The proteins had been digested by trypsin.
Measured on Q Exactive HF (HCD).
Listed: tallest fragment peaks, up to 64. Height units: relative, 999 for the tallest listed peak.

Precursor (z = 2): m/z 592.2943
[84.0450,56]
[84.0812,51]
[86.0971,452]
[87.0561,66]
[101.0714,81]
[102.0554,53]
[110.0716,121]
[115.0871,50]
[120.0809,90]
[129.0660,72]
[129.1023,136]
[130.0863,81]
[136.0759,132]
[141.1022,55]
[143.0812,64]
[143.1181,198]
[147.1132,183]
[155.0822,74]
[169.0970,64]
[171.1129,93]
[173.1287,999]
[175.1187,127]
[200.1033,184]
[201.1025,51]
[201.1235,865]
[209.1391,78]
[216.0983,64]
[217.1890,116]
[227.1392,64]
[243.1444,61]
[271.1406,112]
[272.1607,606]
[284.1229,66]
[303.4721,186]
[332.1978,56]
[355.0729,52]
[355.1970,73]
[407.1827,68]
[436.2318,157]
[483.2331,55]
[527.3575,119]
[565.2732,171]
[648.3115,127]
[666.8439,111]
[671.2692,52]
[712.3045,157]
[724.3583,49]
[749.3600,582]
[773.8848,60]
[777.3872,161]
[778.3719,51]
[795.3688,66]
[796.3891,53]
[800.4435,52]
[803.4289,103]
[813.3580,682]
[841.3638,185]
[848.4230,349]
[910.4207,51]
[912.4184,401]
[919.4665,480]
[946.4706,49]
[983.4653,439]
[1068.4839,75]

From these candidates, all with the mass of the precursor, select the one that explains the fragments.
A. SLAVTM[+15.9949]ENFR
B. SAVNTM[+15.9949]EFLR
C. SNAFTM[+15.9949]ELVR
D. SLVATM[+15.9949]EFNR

A

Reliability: very high, 99%
Assigned peaks: 175.12 = y1, 436.23 = y3, 565.27 = y4, 712.30 = y5, 813.36 = y6, 407.18 = y6^2, 912.42 = y7, 983.47 = y8, 201.12 = b2, 272.16 = b3, 648.31 = y5-CH4SO, 749.36 = y6-CH4SO, 848.42 = y7-CH4SO, 919.47 = y8-CH4SO, 483.23 = y8-H2O^2, 173.13 = a2, 143.12 = int. AV-CO, 171.11 = int. AV, 84.05 = imm(E-H2O), 86.10 = imm(L/I), 87.06 = imm(N), 102.06 = imm(E), 120.08 = imm(F)